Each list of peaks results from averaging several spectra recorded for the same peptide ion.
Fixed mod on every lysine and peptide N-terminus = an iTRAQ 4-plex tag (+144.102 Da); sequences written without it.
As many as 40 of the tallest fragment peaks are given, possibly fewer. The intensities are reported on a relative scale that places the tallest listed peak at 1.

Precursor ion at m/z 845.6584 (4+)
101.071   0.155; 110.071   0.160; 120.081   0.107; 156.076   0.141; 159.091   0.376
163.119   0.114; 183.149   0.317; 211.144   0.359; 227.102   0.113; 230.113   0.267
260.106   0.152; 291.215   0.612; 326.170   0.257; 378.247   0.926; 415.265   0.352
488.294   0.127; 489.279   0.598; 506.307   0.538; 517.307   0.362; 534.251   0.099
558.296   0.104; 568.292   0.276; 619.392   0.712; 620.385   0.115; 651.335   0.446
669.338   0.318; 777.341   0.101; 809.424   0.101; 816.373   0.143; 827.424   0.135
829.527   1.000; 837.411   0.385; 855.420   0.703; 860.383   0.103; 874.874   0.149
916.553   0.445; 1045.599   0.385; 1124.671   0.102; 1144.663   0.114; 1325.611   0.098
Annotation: [(291.215, "y1"), (378.247, "y2"), (506.307, "y3"), (619.392, "y4"), (829.527, "y6"), (415.265, "y6++"), (916.553, "y7"), (1045.599, "y8"), (1144.663, "y9"), (568.292, "b4"), (669.338, "b5"), (855.420, "b6"), (534.251, "b8++"), (488.294, "y3-H2O"), (489.279, "y3-NH3"), (651.335, "b5-H2O"), (326.170, "b5-H2O++"), (837.411, "b6-H2O"), (827.424, "a6"), (183.149, "internal PL-CO"), (211.144, "internal PL"), (227.102, "internal PE"), (230.113, "internal TQ"), (260.106, "internal MQ"), (101.071, "Q immonium"), (110.071, "H immonium"), (159.091, "W immonium"), (620.385, "y4 M+1")]
Ranked matches:
- GHTQTWPDTSS(+79.97)PEVMQTQVESPLLQSK: 60%
- GHTQTWPDTS(+79.97)SPEVMQTQVESPLLQSK: 15%
- GHTQTWPDT(+79.97)SSPEVMQTQVESPLLQSK: 5%
- none of these: 20%
The fragments leave the site open.
Source protein: Serine/arginine repetitive matrix protein 2 (Srrm2, Q8BTI8)
Taxon: Mus musculus

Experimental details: In terms of species, the sample is from Mus musculus. Fragmentation method: HCD.